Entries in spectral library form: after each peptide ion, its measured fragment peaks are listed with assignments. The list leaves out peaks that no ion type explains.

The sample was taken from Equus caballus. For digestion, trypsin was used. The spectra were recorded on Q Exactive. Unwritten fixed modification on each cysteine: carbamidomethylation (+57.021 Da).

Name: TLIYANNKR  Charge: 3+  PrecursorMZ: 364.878
m/z = 112.088, ab = 2, label = Imm-R-NH3
m/z = 136.076, ab = 87, label = Imm-Y
m/z = 158.093, ab = 3, label = y1-NH3+
m/z = 175.119, ab = 33, label = y1+
m/z = 186.088, ab = 2, label = int. AN
m/z = 187.145, ab = 100, label = a2+
m/z = 199.181, ab = 10, label = int. LI-CO
m/z = 207.113, ab = 11, label = int. YA-CO
m/z = 215.140, ab = 8, label = b2+
m/z = 227.176, ab = 2, label = int. LI
m/z = 235.109, ab = 4, label = int. YA
m/z = 249.160, ab = 19, label = int. IY-CO
m/z = 266.155, ab = 3, label = y4++
m/z = 277.155, ab = 5, label = int. IY
m/z = 286.188, ab = 2, label = y2-NH3+
m/z = 301.673, ab = 7, label = y5++
m/z = 303.215, ab = 5, label = y2+
m/z = 383.205, ab = 12, label = y6++
m/z = 400.233, ab = 4, label = y3-NH3+
m/z = 417.259, ab = 5, label = y3+
m/z = 514.275, ab = 5, label = y4-NH3+
m/z = 531.301, ab = 16, label = y4+
m/z = 585.312, ab = 6, label = y5-NH3+
m/z = 602.339, ab = 48, label = y5+
m/z = 748.375, ab = 4, label = y6-NH3+
m/z = 765.402, ab = 31, label = y6+
ID confidence: firm, 99%